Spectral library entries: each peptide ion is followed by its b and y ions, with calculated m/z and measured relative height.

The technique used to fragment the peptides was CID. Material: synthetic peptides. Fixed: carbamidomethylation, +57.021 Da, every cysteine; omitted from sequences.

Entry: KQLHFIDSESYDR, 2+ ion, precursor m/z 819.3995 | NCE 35
(257.161,3) = b2
(290.146,1) = y2
(370.245,9) = b3
(378.662,5) = y6²⁺
(436.175,1) = y7²⁺
(441.745,1) = b7²⁺
(453.209,2) = y3
(485.261,2) = b8²⁺
(507.304,21) = b4
(540.241,25) = y4
(549.783,2) = b9²⁺
(566.251,3) = y9²⁺
(593.299,2) = b10²⁺
(634.781,23) = y10²⁺
(654.372,25) = b5
(669.284,5) = y5
(691.323,19) = y11²⁺
(732.344,6) = b12²⁺
(755.352,67) = y12²⁺
(756.316,100) = y6
(767.456,18) = b6
(871.343,33) = y7
(882.483,66) = b7
(969.515,3) = b8
(984.427,68) = y8
(1098.558,23) = b9
(1131.495,89) = y9
(1185.590,2) = b10
(1268.554,63) = y10
(1348.653,2) = b11
(1381.638,34) = y11
(1463.680,31) = b12
(1509.697,2) = y12

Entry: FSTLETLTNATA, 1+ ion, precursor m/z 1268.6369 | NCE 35
(477.230,1) = y5
(578.282,1) = b5
(590.314,2) = y6
(679.330,2) = b6
(691.362,4) = y7
(792.414,9) = b7
(820.405,2) = y8
(893.461,7) = b8
(1007.504,10) = b9
(1078.542,100) = b10
(1179.589,53) = b11

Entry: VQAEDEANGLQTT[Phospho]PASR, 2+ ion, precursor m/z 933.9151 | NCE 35
(262.151,1) = y2
(299.171,5) = b3
(333.188,4) = y3
(428.214,6) = b4
(430.241,100) = y4
(477.226,3) = y8²⁺
(505.737,1) = y9²⁺
(543.241,13) = b5
(562.758,2) = y10²⁺
(598.277,1) = y11²⁺
(611.255,24) = y5
(662.798,1) = y12²⁺
(672.284,10) = b6
(712.303,55) = y6
(720.312,10) = y13²⁺
(743.321,19) = b7
(784.833,8) = y14²⁺
(820.352,24) = y15²⁺
(840.361,30) = y7
(857.364,22) = b8
(914.385,6) = b9
(953.445,11) = y8
(1010.467,76) = y9
(1027.469,30) = b10
(1124.510,39) = y10
(1155.528,27) = b11
(1195.547,30) = y11
(1256.575,17) = b12
(1324.589,9) = y12
(1437.589,4) = b13
(1439.616,10) = y13
(1534.642,2) = b14
(1568.659,4) = y14
(1605.679,7) = b15
(1639.696,14) = y15
(1692.711,2) = b16

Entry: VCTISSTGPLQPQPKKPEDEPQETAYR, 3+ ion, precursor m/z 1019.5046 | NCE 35
(361.154,4) = b3
(409.219,1) = y3
(474.238,2) = b4
(510.267,6) = y4
(561.270,2) = b5
(639.310,1) = y5
(648.302,1) = b6
(667.797,5) = y11²⁺
(731.844,9) = y12²⁺
(749.350,1) = b7
(767.368,1) = y6
(795.892,2) = y13²⁺
(806.371,3) = b8
(844.418,43) = y14²⁺
(861.964,9) = b16²⁺
(864.421,20) = y7
(903.424,1) = b9
(908.447,1) = y15²⁺
(956.974,95) = y16²⁺
(975.012,5) = b18²⁺
(993.464,41) = y8
(1032.525,11) = b19²⁺
(1077.545,2) = y18²⁺
(1097.046,5) = b20²⁺
(1108.491,9) = y9
(1126.071,52) = y19²⁺
(1144.567,10) = b11
(1145.573,14) = b21²⁺
(1154.582,80) = y20²⁺
(1205.106,43) = y21²⁺
(1237.533,1) = y10
(1241.620,2) = b12
(1248.622,52) = y22²⁺
(1274.123,5) = b23²⁺
(1292.138,100) = y23²⁺
(1324.647,1) = b24²⁺
(1334.586,36) = y11
(1348.680,29) = y24²⁺
(1360.166,1) = b25²⁺
(1369.678,5) = b13
(1462.681,3) = y12
(1590.776,3) = y13
(1594.826,1) = b15
(1687.829,2) = y14
(1912.940,1) = y16

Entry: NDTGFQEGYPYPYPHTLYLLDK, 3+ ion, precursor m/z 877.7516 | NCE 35
(326.189,3) = y5²⁺
(331.125,4) = b3
(375.224,3) = y3
(382.731,2) = y6²⁺
(388.146,3) = b4
(433.255,4) = y7²⁺
(488.308,4) = y4
(535.215,8) = b5
(550.311,12) = y9²⁺
(631.843,4) = y10²⁺
(651.371,6) = y5
(663.273,3) = b6
(680.369,37) = y11²⁺
(761.901,5) = y12²⁺
(764.455,17) = y6
(792.316,14) = b7
(810.427,100) = y13²⁺
(849.337,21) = b8
(865.503,9) = y7
(883.876,3) = b15²⁺
(891.959,11) = y14²⁺
(920.469,53) = y15²⁺
(934.400,2) = b16²⁺
(984.991,34) = y16²⁺
(990.942,3) = b17²⁺
(1002.562,5) = y8
(1012.401,21) = b9
(1049.020,25) = y17²⁺
(1099.615,20) = y9
(1109.453,3) = b10
(1122.554,21) = y18²⁺
(1129.016,2) = b19²⁺
(1151.065,54) = y19²⁺
(1185.557,2) = b20²⁺
(1201.589,37) = y20²⁺
(1243.071,4) = b21²⁺
(1259.102,3) = y21²⁺
(1262.678,2) = y10
(1272.517,9) = b11
(1359.731,13) = y11
(1532.633,2) = b13
(1619.847,1) = y13
(1839.932,1) = y15

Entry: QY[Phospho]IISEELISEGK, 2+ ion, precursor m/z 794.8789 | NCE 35
(323.692,2) = y6²⁺
(333.177,6) = y3
(372.096,9) = b2
(388.213,2) = y7²⁺
(420.209,56) = y4
(452.735,2) = y8²⁺
(485.180,15) = b3
(496.251,2) = y9²⁺
(533.293,32) = y5
(552.793,25) = y10²⁺
(598.264,16) = b4
(609.335,6) = y11²⁺
(646.377,27) = y6
(685.296,13) = b5
(730.850,18) = y12²⁺
(775.420,42) = y7
(814.338,7) = b6
(904.462,23) = y8
(943.381,10) = b7
(991.494,100) = y9
(1056.465,13) = b8
(1104.578,34) = y10
(1169.549,15) = b9
(1217.662,23) = y11
(1256.581,6) = b10
(1385.624,2) = b11
(1442.645,4) = b12
(1460.692,2) = y12

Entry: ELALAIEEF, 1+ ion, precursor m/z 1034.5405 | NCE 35
(314.171,2) = b3
(424.171,2) = y3
(427.255,5) = b4
(498.292,26) = b5
(537.255,6) = y4
(608.293,6) = y5
(611.376,38) = b6
(721.377,16) = y6
(740.419,42) = b7
(792.414,7) = y7
(869.461,100) = b8

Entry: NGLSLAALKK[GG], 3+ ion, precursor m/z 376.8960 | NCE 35
(172.072,12) = b2
(195.129,2) = y2²⁺
(251.671,4) = y3²⁺
(261.156,12) = y1
(285.156,43) = b3
(287.190,16) = y4²⁺
(322.708,21) = y5²⁺
(379.250,1) = y6²⁺
(389.251,11) = y2
(422.766,100) = y7²⁺
(479.308,35) = y8²⁺
(485.272,4) = b5
(502.335,16) = y3
(507.819,70) = y9²⁺
(556.309,7) = b6
(573.372,25) = y4
(627.346,2) = b7
(644.409,29) = y5
(757.493,1) = y6

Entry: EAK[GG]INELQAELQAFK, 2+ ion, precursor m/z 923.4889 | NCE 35
(294.181,6) = y2
(365.218,15) = y3
(443.225,18) = b3
(493.277,18) = y4
(520.772,2) = b8²⁺
(556.309,9) = b4
(606.361,30) = y5
(670.352,3) = b5
(735.404,24) = y6
(776.902,2) = b13²⁺
(799.394,9) = b6
(806.441,55) = y7
(823.449,45) = y13²⁺
(850.436,4) = b14²⁺
(858.968,8) = y14²⁺
(912.479,4) = b7
(934.499,31) = y8
(1040.537,9) = b8
(1047.583,48) = y9
(1111.574,6) = b9
(1176.626,30) = y10
(1240.617,7) = b10
(1290.669,100) = y11
(1353.701,6) = b11
(1403.753,47) = y12
(1481.759,7) = b12
(1552.797,4) = b13
(1699.865,3) = b14

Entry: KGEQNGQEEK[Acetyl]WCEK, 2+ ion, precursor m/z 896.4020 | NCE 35
(276.155,3) = y2
(315.166,8) = b3
(436.186,58) = y3
(443.225,5) = b4
(525.732,2) = y7²⁺
(557.268,13) = b5
(585.773,3) = b10²⁺
(614.289,5) = b6
(618.272,2) = y9²⁺
(622.265,94) = y4
(675.293,2) = y10²⁺
(678.813,5) = b11²⁺
(739.322,4) = y11²⁺
(742.348,14) = b7
(758.828,7) = b12²⁺
(792.371,100) = y5
(803.844,2) = y12²⁺
(823.349,24) = b13²⁺
(832.354,43) = y13²⁺
(871.390,33) = b8
(921.413,64) = y6
(1000.433,54) = b9
(1050.456,48) = y7
(1170.539,94) = b10
(1178.515,11) = y8
(1235.536,72) = y9
(1349.579,45) = y10
(1356.618,90) = b11
(1477.638,16) = y11
(1516.649,29) = b12
(1606.680,4) = y12
(1645.691,26) = b13
(1663.702,33) = y13

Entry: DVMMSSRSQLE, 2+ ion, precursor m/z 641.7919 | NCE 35
(215.103,3) = b2
(261.145,14) = y2
(346.143,9) = b3
(360.188,2) = y6²⁺
(389.203,3) = y3
(447.694,1) = b8²⁺
(469.224,2) = y8²⁺
(476.235,9) = y4
(477.184,8) = b4
(511.723,7) = b9²⁺
(534.744,23) = y9²⁺
(564.216,6) = b5
(568.265,86) = b10²⁺
(584.278,24) = y10²⁺
(632.336,100) = y5
(651.248,2) = b6
(719.368,9) = y6
(806.400,21) = y7
(807.349,23) = b7
(894.381,6) = b8
(937.441,11) = y8
(1022.439,36) = b9
(1068.481,5) = y9
(1135.523,14) = b10

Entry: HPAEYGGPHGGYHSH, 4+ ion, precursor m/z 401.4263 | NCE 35
(156.077,4) = y1
(190.587,2) = y3²⁺
(200.756,1) = y5³⁺
(235.119,9) = b2
(243.109,4) = y2
(297.800,8) = y8³⁺
(299.635,2) = b5²⁺
(306.156,7) = b3
(316.807,6) = y9³⁺
(328.145,3) = b6²⁺
(329.141,2) = y6²⁺
(335.814,15) = y10³⁺
(356.656,2) = b7²⁺
(380.168,4) = y3
(390.169,18) = y11³⁺
(435.199,19) = b4
(446.196,5) = y8²⁺
(454.199,1) = b13³⁺
(456.862,2) = y13³⁺
(473.712,2) = b9²⁺
(474.707,13) = y9²⁺
(483.209,22) = b14³⁺
(489.213,100) = y14³⁺
(503.218,56) = y10²⁺
(530.733,2) = b11²⁺
(584.750,23) = y11²⁺
(598.262,3) = b5
(612.265,3) = b12²⁺
(649.271,7) = y12²⁺
(655.283,2) = b6
(657.274,3) = y6
(684.789,7) = y13²⁺
(712.305,1) = b7

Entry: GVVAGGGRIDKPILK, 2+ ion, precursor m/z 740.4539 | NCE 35
(256.166,3) = b3
(260.197,4) = y2
(327.203,1) = b4
(327.688,1) = b8²⁺
(373.281,1) = y3
(384.224,2) = b5
(470.334,26) = y4
(498.267,1) = b7
(548.846,4) = y10²⁺
(554.317,5) = b12²⁺
(577.356,4) = y11²⁺
(598.429,57) = y5
(610.859,7) = b13²⁺
(612.875,4) = y12²⁺
(654.368,16) = b8
(662.409,8) = y13²⁺
(667.401,30) = b14²⁺
(711.943,14) = y14²⁺
(713.456,13) = y6
(767.452,6) = b9
(826.540,2) = y7
(882.479,100) = b10
(982.641,1) = y8
(1010.574,43) = b11
(1096.684,2) = y10
(1153.705,4) = y11
(1220.711,17) = b13
(1224.742,2) = y12
(1333.795,5) = b14